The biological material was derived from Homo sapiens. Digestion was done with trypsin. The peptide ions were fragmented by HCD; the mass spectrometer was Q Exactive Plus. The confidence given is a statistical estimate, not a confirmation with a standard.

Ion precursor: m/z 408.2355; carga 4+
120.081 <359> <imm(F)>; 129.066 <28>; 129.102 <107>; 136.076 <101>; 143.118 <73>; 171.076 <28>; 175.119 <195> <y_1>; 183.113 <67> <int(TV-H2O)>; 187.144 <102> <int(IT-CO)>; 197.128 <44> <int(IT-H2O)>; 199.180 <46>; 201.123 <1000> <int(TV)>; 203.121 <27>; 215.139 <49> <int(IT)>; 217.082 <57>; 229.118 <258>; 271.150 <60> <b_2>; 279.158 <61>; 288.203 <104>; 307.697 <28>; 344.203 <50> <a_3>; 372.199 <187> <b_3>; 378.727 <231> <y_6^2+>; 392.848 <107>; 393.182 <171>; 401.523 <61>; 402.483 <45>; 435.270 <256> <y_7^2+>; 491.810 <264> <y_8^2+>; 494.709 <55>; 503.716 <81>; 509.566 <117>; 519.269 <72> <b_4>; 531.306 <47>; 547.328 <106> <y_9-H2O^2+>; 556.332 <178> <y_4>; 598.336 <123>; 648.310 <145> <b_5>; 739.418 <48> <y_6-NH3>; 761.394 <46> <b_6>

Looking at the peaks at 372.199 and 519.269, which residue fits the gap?
The spacing of 147.070 matches phenylalanine (F), whose residue mass is 147.068.

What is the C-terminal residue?
R, that is, arginine.

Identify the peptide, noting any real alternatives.
RNTFELITVRPQR
Assignment confidence: 99%

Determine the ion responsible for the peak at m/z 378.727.
The peak at m/z 378.727 is the ion y_6^2+, which here means the last 6 residues (TVRPQR), charge 2+.